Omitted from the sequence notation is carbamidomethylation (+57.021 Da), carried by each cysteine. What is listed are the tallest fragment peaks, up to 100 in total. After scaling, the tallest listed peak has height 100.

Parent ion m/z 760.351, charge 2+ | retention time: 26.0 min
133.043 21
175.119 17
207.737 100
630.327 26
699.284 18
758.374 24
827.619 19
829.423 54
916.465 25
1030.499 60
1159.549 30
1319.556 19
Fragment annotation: C(cam) immonium = 133.043 | y(1) = 175.119 | y(5) = 630.327 | y(7) = 829.423 | y(8) = 916.465 | y(9) = 1030.499 | y(10) = 1159.549 | y(11) = 1319.556
Putative peptide: VTCENSAQNNQVR
How sure: 99%
Other candidates: n/a
Elemental formula: C58H98N22O24S | Explained intensity: 61% | Bond coverage: 7 of 12 | Protein match: Serine/threonine protein kinase (RAM_10075, A0A9R0NTS4) | Residues: 146-158 | Organism: Amycolatopsis mediterranei | Residues the ladder does not order: V1-T2, A7-Q8, N9-V12

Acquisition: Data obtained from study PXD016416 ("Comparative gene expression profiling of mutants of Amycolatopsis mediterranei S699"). This sample is of Amycolatopsis mediterranei S699 origin. Sample conditions: material: cells. The sample was digested using trypsin. Instrument for these spectra: Q Exactive.